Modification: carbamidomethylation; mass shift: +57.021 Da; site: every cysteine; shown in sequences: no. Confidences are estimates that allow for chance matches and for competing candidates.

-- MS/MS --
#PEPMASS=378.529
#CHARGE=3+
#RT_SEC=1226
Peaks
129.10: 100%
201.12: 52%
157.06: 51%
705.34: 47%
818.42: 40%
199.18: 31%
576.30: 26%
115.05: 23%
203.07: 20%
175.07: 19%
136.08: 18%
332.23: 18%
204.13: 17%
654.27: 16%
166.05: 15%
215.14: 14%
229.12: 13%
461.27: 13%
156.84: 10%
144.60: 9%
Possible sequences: {"SDIIEDEKGK": "99%"}
PTMs: none; Theoretical neutral mass: 1132.5612 Da; From protein: 5'-nucleotidase (TPE_0395, S6A2R0); Position in protein: 357-366; Neutral mass: 1132.565 Da
Labelled peaks: 204.13: y_2 +GK, 332.23: y_3 +K, 461.27: y_4 +E, 576.30: y_5 +D, 705.34: y_6 +E, 818.42: y_7 +I, 203.07: b_2 +SD, 129.10: y_1-H2O, 175.07: a_2

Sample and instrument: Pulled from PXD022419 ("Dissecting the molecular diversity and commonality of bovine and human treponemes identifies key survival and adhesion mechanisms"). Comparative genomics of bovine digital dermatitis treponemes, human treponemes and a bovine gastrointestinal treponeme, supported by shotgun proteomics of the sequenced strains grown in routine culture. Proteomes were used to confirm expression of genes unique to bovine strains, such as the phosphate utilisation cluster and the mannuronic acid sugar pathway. The sample: organism: Treponema pedis; material: cell pellet. Digestion protease: trypsin. What were the spectra measured on? Q Exactive.